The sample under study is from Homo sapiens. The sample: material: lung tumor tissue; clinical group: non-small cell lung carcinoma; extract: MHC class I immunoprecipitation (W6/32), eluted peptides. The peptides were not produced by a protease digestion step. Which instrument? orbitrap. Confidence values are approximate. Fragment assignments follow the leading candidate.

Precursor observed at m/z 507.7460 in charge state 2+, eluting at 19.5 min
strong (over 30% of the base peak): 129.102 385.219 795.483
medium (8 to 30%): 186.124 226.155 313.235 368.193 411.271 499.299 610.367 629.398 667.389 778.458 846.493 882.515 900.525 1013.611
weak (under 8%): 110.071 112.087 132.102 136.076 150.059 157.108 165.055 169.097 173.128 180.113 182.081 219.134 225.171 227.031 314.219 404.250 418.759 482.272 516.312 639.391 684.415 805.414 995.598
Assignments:
- 182.081: y1 +Y
- 112.087: imm. R-NH3
- 136.076: imm. Y
Leading candidate: RQLSSSSSY
Confidence: toss-up, 50%
Close rivals: KGKGEMTTY [long shot, 10%]
More than one sequence is compatible with the scan.
Measured neutral mass: 1013.477 Da
Another precursor seems to contribute: RLDPKGKSL [z=2] - y1 132.102, y2 219.134, b3 385.219, y4 404.250, b4 482.272, b5 610.367, y6 629.398, b6 667.389, b7 795.483, b8 882.515